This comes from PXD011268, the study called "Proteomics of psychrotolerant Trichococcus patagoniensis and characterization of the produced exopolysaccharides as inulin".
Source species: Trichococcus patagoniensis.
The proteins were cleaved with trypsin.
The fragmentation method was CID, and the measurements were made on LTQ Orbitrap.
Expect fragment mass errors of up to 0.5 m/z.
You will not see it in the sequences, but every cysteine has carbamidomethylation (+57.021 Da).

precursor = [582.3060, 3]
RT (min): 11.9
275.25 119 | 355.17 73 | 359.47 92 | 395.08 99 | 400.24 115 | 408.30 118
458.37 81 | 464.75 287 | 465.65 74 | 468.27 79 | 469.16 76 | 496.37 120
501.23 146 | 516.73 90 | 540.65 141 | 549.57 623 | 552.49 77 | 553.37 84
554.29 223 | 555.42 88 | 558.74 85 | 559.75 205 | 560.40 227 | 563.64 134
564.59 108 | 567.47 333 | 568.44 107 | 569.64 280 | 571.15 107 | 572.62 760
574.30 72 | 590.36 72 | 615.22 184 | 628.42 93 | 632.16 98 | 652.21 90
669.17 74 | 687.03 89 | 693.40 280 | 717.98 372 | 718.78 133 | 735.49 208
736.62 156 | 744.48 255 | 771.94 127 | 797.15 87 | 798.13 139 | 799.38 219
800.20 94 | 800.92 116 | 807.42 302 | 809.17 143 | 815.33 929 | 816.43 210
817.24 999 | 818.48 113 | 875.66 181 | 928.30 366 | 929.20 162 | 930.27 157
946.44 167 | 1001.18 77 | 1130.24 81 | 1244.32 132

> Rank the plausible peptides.
SGSKTEQVIAENPEKK
Posterior probability: 99%

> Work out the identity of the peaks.
- 275.25: y2
- 359.47: b7 2+
- 400.24: b8-H2O 2+
- 408.30: y7 2+
- 464.75: y8 2+
- 501.23: y4 or b10 2+
- 553.37: y15 3+
- 590.36: b6
- 615.22: y5
- 693.40: y12 2+
- 717.98: b7
- 744.48: y6
- 800.92: y14 2+
- 815.33: y7
- 816.43: y7 M+1
- 817.24: b8
- 928.30: y8
- 929.20: y8 M+1
- 1001.18: b10
- 1130.24: b11
- 1244.32: b12